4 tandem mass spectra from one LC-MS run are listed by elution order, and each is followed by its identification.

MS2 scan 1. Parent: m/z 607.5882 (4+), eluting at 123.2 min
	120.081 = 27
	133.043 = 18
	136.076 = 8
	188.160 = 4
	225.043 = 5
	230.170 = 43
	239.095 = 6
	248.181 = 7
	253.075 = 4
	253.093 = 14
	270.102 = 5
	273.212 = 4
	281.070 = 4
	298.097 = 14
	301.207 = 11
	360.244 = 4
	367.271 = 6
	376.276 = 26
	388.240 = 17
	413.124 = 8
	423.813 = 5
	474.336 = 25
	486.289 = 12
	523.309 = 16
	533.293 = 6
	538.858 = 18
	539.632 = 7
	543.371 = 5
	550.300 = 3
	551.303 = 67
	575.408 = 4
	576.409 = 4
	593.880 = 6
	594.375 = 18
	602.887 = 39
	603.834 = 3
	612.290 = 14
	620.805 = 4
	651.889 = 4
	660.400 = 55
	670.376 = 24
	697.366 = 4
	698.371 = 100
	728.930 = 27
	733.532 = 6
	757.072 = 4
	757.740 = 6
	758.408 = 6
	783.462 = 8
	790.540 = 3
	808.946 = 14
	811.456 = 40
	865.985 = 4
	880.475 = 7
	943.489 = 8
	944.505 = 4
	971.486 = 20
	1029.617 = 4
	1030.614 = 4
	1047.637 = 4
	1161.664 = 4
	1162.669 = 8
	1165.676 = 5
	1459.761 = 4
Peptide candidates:
1. [TMT6plex]-ASYFIC[Carbamidomethyl]HDQETIK[TMT6plex]K[TMT6plex], near certain, 99%
Mods: a TMT 6/10/11-plex tag on the N-terminus, carbamidomethylation on C6, a TMT 6/10/11-plex tag on K13 and a TMT 6/10/11-plex tag on K14 | Molecular formula: C101[13C]12H178N23[15N]3O30S | Cleavages seen: 13 of 13 | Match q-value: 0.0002 | Taxon: Homo sapiens | Measured neutral mass: 2426.324 Da | Order not shown by the fragments: none
Fragment matches:
	120.081 = 27 [imm F]
	133.043 = 18 [imm C(cam)]
	136.076 = 8 [imm Y]
	188.160 = 4 [unknown]
	225.043 = 5 [unknown]
	230.170 = 43 [cleaved tag]
	239.095 = 6 [unknown]
	248.181 = 7 [unknown]
	253.075 = 4 [unknown]
	253.093 = 14 [internal HD]
	270.102 = 5 [internal C[Carbamidomethyl]H-28]
	273.212 = 4 [a1]
	281.070 = 4 [unknown]
	298.097 = 14 [internal C[Carbamidomethyl]H]
	301.207 = 11 [b1]
	360.244 = 4 [a2]
	367.271 = 6 [y2(2+)]
	376.276 = 26 [y1]
	388.240 = 17 [b2]
	413.124 = 8 [internal C[Carbamidomethyl]HD]
	423.813 = 5 [y3(2+)]
	474.336 = 25 [y4(2+)]
	486.289 = 12 [y8(3+)]
	523.309 = 16 [a3]
	533.293 = 6 [b3-18]
	538.858 = 18 [y5(2+)]
	539.632 = 7 [y9(3+)]
	543.371 = 5 [unknown]
	550.300 = 3 [unknown]
	551.303 = 67 [b3]
	575.408 = 4 [unknown]
	576.409 = 4 [unknown]
	593.880 = 6 [y6-18(2+)]
	594.375 = 18 [y6-17(2+)]
	602.887 = 39 [y6(2+)]
	603.834 = 3 [unknown]
	612.290 = 14 [b8(2+)]
	620.805 = 4 [unknown]
	651.889 = 4 [y7-17(2+)]
	660.400 = 55 [y7(2+)]
	670.376 = 24 [a4]
	697.366 = 4 [unknown]
	698.371 = 100 [b4]
	728.930 = 27 [y8(2+)]
	733.532 = 6 [y2]
	757.072 = 4 [unknown]
	757.740 = 6 [unknown]
	758.408 = 6 [unknown]
	783.462 = 8 [a5]
	790.540 = 3 [unknown]
	808.946 = 14 [y9(2+)]
	811.456 = 40 [b5]
	865.985 = 4 [unknown]
	880.475 = 7 [unknown]
	943.489 = 8 [a6]
	944.505 = 4 [unknown]
	971.486 = 20 [b6]
	1029.617 = 4 [unknown]
	1030.614 = 4 [unknown]
	1047.637 = 4 [unknown]
	1161.664 = 4 [unknown]
	1162.669 = 8 [unknown]
	1165.676 = 5 [unknown]
	1459.761 = 4 [unknown]

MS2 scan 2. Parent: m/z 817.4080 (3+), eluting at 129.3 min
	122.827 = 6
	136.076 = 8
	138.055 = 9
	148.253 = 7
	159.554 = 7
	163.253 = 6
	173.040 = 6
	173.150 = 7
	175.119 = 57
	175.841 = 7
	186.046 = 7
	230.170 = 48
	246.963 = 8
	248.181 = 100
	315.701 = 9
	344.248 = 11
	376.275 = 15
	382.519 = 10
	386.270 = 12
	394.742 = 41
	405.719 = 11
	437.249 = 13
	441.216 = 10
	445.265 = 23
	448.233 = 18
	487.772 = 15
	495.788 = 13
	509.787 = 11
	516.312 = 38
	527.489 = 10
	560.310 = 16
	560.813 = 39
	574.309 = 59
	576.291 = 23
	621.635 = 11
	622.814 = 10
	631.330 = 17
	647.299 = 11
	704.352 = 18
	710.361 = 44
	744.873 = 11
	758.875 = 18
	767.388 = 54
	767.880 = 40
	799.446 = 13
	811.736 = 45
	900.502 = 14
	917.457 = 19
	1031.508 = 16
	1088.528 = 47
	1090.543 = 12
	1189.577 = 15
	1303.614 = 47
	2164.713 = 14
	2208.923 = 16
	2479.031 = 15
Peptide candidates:
1. [TMT6plex]-RFPWTTENTGNVNQQC[Carbamidomethyl]IR, near certain, 99%
Mods: a TMT 6/10/11-plex tag on the N-terminus and carbamidomethylation on C16 | Molecular formula: C102[13C]4H165N32[15N]O32S | Cleavages seen: 12 of 17 | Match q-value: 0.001 | Taxon: Homo sapiens | Measured neutral mass: 2449.202 Da | Order not shown by the fragments: F2-P3, W4-T6, V12-N13, C16-I17
Fragment matches:
	122.827 = 6 [unknown]
	136.076 = 8 [unknown]
	138.055 = 9 [unknown]
	148.253 = 7 [unknown]
	159.554 = 7 [unknown]
	163.253 = 6 [unknown]
	173.040 = 6 [unknown]
	173.150 = 7 [unknown]
	175.119 = 57 [y1]
	175.841 = 7 [unknown]
	186.046 = 7 [unknown]
	230.170 = 48 [cleaved tag]
	246.963 = 8 [unknown]
	248.181 = 100 [unknown]
	315.701 = 9 [b3(2+)]
	344.248 = 11 [unknown]
	376.275 = 15 [unknown]
	382.519 = 10 [unknown]
	386.270 = 12 [b1]
	394.742 = 41 [unknown]
	405.719 = 11 [unknown]
	437.249 = 13 [unknown]
	441.216 = 10 [unknown]
	445.265 = 23 [unknown]
	448.233 = 18 [y3]
	487.772 = 15 [unknown]
	495.788 = 13 [unknown]
	509.787 = 11 [b6(2+)]
	516.312 = 38 [b2-17]
	527.489 = 10 [unknown]
	560.310 = 16 [unknown]
	560.813 = 39 [unknown]
	574.309 = 59 [b7(2+)]
	576.291 = 23 [y4]
	621.635 = 11 [unknown]
	622.814 = 10 [b8-17(2+)]
	631.330 = 17 [b8(2+)]
	647.299 = 11 [unknown]
	704.352 = 18 [y5]
	710.361 = 44 [b10(2+)]
	744.873 = 11 [unknown]
	758.875 = 18 [b11-17(2+)]
	767.388 = 54 [b11(2+)]
	767.880 = 40 [unknown]
	799.446 = 13 [b4-17]
	811.736 = 45 [precursor-17(3+)]
	900.502 = 14 [b5-17]
	917.457 = 19 [y7]
	1031.508 = 16 [y8]
	1088.528 = 47 [y9]
	1090.543 = 12 [unknown]
	1189.577 = 15 [y10]
	1303.614 = 47 [y11]
	2164.713 = 14 [unknown]
	2208.923 = 16 [unknown]
	2479.031 = 15 [unknown]

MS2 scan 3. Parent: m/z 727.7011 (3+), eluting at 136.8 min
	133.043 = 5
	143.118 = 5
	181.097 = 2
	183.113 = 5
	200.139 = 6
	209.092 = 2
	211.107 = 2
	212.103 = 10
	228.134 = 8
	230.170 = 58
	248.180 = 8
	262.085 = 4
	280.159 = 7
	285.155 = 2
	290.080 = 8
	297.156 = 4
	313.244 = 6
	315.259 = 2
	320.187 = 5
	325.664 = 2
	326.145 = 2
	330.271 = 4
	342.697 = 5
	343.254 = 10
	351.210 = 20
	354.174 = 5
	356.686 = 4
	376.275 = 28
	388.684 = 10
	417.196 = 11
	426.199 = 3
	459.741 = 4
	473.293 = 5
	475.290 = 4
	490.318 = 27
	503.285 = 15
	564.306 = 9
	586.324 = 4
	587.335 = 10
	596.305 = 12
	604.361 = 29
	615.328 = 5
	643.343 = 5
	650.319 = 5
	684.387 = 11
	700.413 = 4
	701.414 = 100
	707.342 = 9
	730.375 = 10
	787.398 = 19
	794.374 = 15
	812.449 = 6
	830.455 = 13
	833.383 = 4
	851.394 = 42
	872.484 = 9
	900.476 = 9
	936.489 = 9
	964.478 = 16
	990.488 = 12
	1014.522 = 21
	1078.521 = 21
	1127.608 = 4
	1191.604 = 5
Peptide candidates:
1. [TMT6plex]-LC[Carbamidomethyl]M[Oxidation]GSGLNLC[Carbamidomethyl]EPNNK[TMT6plex], near certain, 99%
Mods: a TMT 6/10/11-plex tag on the N-terminus, carbamidomethylation on C2, oxidation on M3, carbamidomethylation on C10 and a TMT 6/10/11-plex tag on K15 | Molecular formula: C84[13C]8H155N23[15N]2O29S3 | Cleavages seen: 14 of 14 | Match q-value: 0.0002 | Taxon: Homo sapiens | Measured neutral mass: 2180.081 Da | Order not shown by the fragments: none
Fragment matches:
	133.043 = 5 [imm C(cam)]
	143.118 = 5 [unknown]
	181.097 = 2 [unknown]
	183.113 = 5 [unknown]
	200.139 = 6 [internal LN-28]
	209.092 = 2 [unknown]
	211.107 = 2 [unknown]
	212.103 = 10 [internal PN]
	228.134 = 8 [internal LN]
	230.170 = 58 [cleaved tag]
	248.180 = 8 [unknown]
	262.085 = 4 [internal C[Carbamidomethyl]E-28]
	280.159 = 7 [unknown]
	285.155 = 2 [internal GLN]
	290.080 = 8 [internal C[Carbamidomethyl]E]
	297.156 = 4 [unknown]
	313.244 = 6 [unknown]
	315.259 = 2 [a1]
	320.187 = 5 [unknown]
	325.664 = 2 [unknown]
	326.145 = 2 [internal PNN]
	330.271 = 4 [unknown]
	342.697 = 5 [y4-17(2+)]
	343.254 = 10 [b1]
	351.210 = 20 [y4(2+)]
	354.174 = 5 [unknown]
	356.686 = 4 [unknown]
	376.275 = 28 [y1]
	388.684 = 10 [unknown]
	417.196 = 11 [unknown]
	426.199 = 3 [unknown]
	459.741 = 4 [unknown]
	473.293 = 5 [y2-17]
	475.290 = 4 [a2]
	490.318 = 27 [y2]
	503.285 = 15 [b2]
	564.306 = 9 [unknown]
	586.324 = 4 [b3-64]
	587.335 = 10 [y3-17]
	596.305 = 12 [unknown]
	604.361 = 29 [y3]
	615.328 = 5 [unknown]
	643.343 = 5 [b4-64]
	650.319 = 5 [b3]
	684.387 = 11 [y4-17]
	700.413 = 4 [unknown]
	701.414 = 100 [y4]
	707.342 = 9 [b4]
	730.375 = 10 [b5-64]
	787.398 = 19 [b6-64]
	794.374 = 15 [b5]
	812.449 = 6 [y5-18]
	830.455 = 13 [y5]
	833.383 = 4 [b6-18]
	851.394 = 42 [b6]
	872.484 = 9 [unknown]
	900.476 = 9 [b7-64]
	936.489 = 9 [a7]
	964.478 = 16 [b7]
	990.488 = 12 [y6]
	1014.522 = 21 [b8-64]
	1078.521 = 21 [b8]
	1127.608 = 4 [b9-64]
	1191.604 = 5 [b9]

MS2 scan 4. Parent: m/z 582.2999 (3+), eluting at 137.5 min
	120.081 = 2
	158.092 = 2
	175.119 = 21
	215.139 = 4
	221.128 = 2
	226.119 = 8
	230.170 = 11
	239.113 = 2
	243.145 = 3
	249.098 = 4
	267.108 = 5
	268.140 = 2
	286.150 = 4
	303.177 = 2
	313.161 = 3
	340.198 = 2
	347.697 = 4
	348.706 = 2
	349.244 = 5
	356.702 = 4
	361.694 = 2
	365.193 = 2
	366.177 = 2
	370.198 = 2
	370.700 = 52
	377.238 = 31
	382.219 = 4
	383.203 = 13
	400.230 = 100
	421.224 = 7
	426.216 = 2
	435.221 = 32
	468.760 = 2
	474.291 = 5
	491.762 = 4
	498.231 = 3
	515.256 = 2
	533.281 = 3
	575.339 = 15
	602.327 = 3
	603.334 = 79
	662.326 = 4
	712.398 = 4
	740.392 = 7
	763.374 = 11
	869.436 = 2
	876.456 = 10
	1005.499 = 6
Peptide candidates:
1. [TMT6plex]-FPEHELTFDPQR, near certain, 99%
Mods: a TMT 6/10/11-plex tag on the N-terminus | Molecular formula: C77[13C]4H118N19[15N]O23 | Cleavages seen: 11 of 11 | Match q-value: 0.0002 | Taxon: Homo sapiens | Measured neutral mass: 1743.878 Da | Order not shown by the fragments: none
Fragment matches:
	120.081 = 2 [imm F]
	158.092 = 2 [y1-17]
	175.119 = 21 [y1]
	215.139 = 4 [internal LT]
	221.128 = 2 [unknown]
	226.119 = 8 [internal PQ]
	230.170 = 11 [cleaved tag]
	239.113 = 2 [internal EH-28]
	243.145 = 3 [unknown]
	249.098 = 4 [internal EH-18]
	267.108 = 5 [internal EH]
	268.140 = 2 [unknown]
	286.150 = 4 [y2-17]
	303.177 = 2 [y2]
	313.161 = 3 [unknown]
	340.198 = 2 [unknown]
	347.697 = 4 [unknown]
	348.706 = 2 [unknown]
	349.244 = 5 [a1]
	356.702 = 4 [unknown]
	361.694 = 2 [b4-18(2+)]
	365.193 = 2 [unknown]
	366.177 = 2 [unknown]
	370.198 = 2 [unknown]
	370.700 = 52 [b4(2+)]
	377.238 = 31 [b1]
	382.219 = 4 [y3-18]
	383.203 = 13 [y3-17]
	400.230 = 100 [y3]
	421.224 = 7 [unknown]
	426.216 = 2 [b5-18(2+)]
	435.221 = 32 [b5(2+)]
	468.760 = 2 [unknown]
	474.291 = 5 [b2]
	491.762 = 4 [b6(2+)]
	498.231 = 3 [y4-17]
	515.256 = 2 [y4]
	533.281 = 3 [b7-18(2+)]
	575.339 = 15 [a3]
	602.327 = 3 [unknown]
	603.334 = 79 [b3]
	662.326 = 4 [y5]
	712.398 = 4 [a4]
	740.392 = 7 [b4]
	763.374 = 11 [y6]
	869.436 = 2 [b5]
	876.456 = 10 [y7]
	1005.499 = 6 [y8]

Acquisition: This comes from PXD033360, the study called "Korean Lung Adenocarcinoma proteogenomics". This one is from Homo sapiens. Recorded for this sample: material: lung tissue; clinical group: never-smoker lung adenocarcinoma without EGFR or ALK alteration; extract: tryptic peptides, high-pH reversed-phase fraction, global proteome; fraction: 9. The proteins were cleaved with trypsin. Note that the data were acquired on Q Exactive with HCD fragmentation.